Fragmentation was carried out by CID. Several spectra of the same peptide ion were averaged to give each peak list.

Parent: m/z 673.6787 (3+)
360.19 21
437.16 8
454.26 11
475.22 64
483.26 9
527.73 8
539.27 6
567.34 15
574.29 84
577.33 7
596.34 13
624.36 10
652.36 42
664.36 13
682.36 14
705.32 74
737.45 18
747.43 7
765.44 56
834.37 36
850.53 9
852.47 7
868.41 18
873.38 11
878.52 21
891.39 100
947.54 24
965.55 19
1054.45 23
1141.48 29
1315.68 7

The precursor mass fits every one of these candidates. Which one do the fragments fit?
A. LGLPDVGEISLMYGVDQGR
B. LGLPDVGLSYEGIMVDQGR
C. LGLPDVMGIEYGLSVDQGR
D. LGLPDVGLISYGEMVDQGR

The peptide is LGLPDVGLISYGEMVDQGR (D).

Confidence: high
Interpreted peaks:
* 360.19 = y3
* 437.16 = internal-SYGE
* 475.22 = y4
* 527.73 = y9²⁺
* 574.29 = y5
* 577.33 = b6-H2O
* 624.36 = a7
* 652.36 = b7
* 705.32 = y6
* 737.45 = a8
* 747.43 = b8-H2O
* 765.44 = b8
* 834.37 = y7
* 850.53 = a9
* 868.41 = y16²⁺
* 873.38 = y8-H2O
* 878.52 = b9
* 891.39 = y8
* 947.54 = b10-H2O
* 965.55 = b10
* 1054.45 = y9
* 1141.48 = y10